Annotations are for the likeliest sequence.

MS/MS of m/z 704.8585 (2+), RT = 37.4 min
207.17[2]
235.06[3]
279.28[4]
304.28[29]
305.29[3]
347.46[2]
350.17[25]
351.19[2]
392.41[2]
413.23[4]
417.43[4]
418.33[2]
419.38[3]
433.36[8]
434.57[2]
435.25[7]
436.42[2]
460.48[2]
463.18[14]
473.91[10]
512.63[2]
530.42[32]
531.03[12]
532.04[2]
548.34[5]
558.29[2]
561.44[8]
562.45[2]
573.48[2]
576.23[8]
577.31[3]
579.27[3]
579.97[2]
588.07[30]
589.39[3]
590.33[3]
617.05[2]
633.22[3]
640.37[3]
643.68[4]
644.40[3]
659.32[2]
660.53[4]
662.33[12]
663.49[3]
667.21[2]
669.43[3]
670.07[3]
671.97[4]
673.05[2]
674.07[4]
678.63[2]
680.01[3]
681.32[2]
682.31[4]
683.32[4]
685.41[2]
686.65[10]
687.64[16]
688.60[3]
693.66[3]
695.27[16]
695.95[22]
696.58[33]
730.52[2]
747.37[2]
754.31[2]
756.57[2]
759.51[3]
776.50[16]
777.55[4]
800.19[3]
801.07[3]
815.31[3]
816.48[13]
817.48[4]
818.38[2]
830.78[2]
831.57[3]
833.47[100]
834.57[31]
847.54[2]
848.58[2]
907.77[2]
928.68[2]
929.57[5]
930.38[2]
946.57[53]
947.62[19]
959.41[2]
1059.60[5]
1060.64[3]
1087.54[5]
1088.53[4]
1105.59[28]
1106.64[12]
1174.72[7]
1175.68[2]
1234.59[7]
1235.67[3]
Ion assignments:
833.47,y7
946.57,y8
530.42,y9 2+
834.57,y7 M+1
588.07,y10 2+
304.28,y2
1105.59,b10
350.17,b3
695.95,precursor-H2O 2+
947.62,y8 M+1
776.50,y6
463.18,b4
816.48,y7-NH3
1106.64,b10 M+1
662.33,y5
473.91,y8 2+
576.23,b5
561.44,y4
433.36,y3
435.25,a4
1234.59,b11
1174.72,y10
1087.54,b10-H2O
1059.60,y9
548.34,a5
929.57,y8-NH3
777.55,y6 M+1
817.48,y7-NH3 M+1
1060.64,y9 M+1
235.06,b2
644.40,y5-H2O
759.51,y6-NH3
1235.67,b11 M+1
831.57,b8-NH3
577.31,b5 M+1
663.49,y5 M+1
351.19,b3 M+1
848.58,b8
1175.68,y10 M+1
930.38,y8-NH3 M+1
747.37,b7
928.68,y8-H2O
207.17,a2
562.45,y4 M+1
Top candidate: AYDILGNTKEER 0.99
Mods: none
Molecular formula: C60H97N17O22
Monoisotopic mass: 1407.6994 Da
Precursor mass error: +2.2 ppm
Share of listed intensity explained: 72%
Bond coverage: 10 of 11
Neutral mass: 1407.702 Da

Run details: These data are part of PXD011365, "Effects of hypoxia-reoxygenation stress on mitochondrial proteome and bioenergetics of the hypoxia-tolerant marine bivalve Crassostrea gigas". Species sampled: Magallana gigas. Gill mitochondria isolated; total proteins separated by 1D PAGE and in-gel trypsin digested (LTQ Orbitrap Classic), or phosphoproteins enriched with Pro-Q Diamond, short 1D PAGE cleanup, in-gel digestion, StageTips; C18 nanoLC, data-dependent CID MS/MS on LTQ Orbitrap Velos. Sample details: material: gill mitochondria. The digestion used trypsin. Fragmentation was done with CID. Fragment masses are of low resolution, good to about 0.5 m/z.